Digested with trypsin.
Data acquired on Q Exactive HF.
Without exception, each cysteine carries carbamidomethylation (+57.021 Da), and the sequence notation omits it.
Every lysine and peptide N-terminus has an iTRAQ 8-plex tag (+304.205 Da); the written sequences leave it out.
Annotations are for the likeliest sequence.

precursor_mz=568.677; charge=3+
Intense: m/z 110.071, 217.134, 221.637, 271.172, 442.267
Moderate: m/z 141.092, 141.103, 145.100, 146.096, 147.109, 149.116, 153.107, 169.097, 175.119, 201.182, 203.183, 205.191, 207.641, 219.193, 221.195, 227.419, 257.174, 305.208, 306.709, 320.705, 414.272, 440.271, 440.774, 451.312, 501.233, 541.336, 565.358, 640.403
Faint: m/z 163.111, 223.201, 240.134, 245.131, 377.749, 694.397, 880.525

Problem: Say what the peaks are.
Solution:
mz,ion
451.312,y(1)
565.358,y(2)
694.397,y(3)
442.267,b(1)
221.637,b(1)++
541.336,b(2)
271.172,b(2)++
640.403,b(3)
320.705,b(3)++
440.271,b(6)-H2O++
414.272,a(1)
110.071,Imm-H
305.208,cleaved tag

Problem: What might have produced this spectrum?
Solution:
- HVVLGSIENK | strong

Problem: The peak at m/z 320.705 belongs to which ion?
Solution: The annotation at m/z 320.705 is b(3)++, which stands for the first 3 residues (HVV), charge 2+.

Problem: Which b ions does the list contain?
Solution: b1, b2 and b3.

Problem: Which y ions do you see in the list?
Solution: y1, y2 and y3.